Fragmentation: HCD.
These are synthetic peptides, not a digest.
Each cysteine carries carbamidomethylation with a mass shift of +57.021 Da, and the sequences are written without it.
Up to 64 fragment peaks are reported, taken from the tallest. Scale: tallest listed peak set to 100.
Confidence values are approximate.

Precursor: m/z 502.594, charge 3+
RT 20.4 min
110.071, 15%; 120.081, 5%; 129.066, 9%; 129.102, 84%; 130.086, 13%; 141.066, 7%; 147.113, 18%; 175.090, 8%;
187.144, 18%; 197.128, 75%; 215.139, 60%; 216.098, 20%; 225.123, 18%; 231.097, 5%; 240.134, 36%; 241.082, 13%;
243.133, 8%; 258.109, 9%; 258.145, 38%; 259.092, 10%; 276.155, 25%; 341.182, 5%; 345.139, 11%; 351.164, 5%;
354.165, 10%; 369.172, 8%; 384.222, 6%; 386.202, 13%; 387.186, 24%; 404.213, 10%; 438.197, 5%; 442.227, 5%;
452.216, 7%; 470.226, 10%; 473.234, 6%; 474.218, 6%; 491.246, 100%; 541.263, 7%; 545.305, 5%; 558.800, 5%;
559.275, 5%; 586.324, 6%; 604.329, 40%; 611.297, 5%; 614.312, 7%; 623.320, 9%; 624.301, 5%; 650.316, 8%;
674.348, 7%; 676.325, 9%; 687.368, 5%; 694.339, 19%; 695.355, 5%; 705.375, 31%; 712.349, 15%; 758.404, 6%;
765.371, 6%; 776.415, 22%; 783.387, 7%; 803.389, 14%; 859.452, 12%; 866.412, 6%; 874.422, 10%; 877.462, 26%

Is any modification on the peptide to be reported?
No, nothing to report.

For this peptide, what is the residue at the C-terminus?
Lysine (K)

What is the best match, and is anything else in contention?
1) ELEEKTATLSQEK (prob. 99%)

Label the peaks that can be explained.
* 491.246 = y4
* 129.102 = y1-H2O
* 215.139 = a2
* 604.329 = y5
* 258.145 = y2-H2O
* 705.375 = y6
* 877.462 = y8
* 276.155 = y2
* 387.186 = y3-NH3
* 776.415 = y7
* 216.098 = int SQ
* 147.113 = y1
* 225.123 = b2-H2O
* 712.349 = b6-H2O
* 241.082 = int EE-H2O
* 386.202 = y3-H2O
* 130.086 = y1-NH3
* 859.452 = y8-H2O
* 345.139 = int SQE
* 354.165 = b3-H2O
* 259.092 = int EE
* 404.213 = y3
* 258.109 = int QE
* 623.320 = y11-H2O^2+
* 243.133 = b2
* 783.387 = b7-H2O
* 758.404 = y7-H2O
* 586.324 = y5-H2O
* 473.234 = y4-H2O
* 474.218 = y4-NH3
* 231.097 = int EE-CO
* 687.368 = y6-H2O
* 558.800 = y10-H2O^2+
* 611.297 = b5-H2O

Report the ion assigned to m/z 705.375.
For m/z 705.375, the assignment is y6: the last 6 residues (TLSQEK), charge 1+.

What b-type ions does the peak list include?
b2.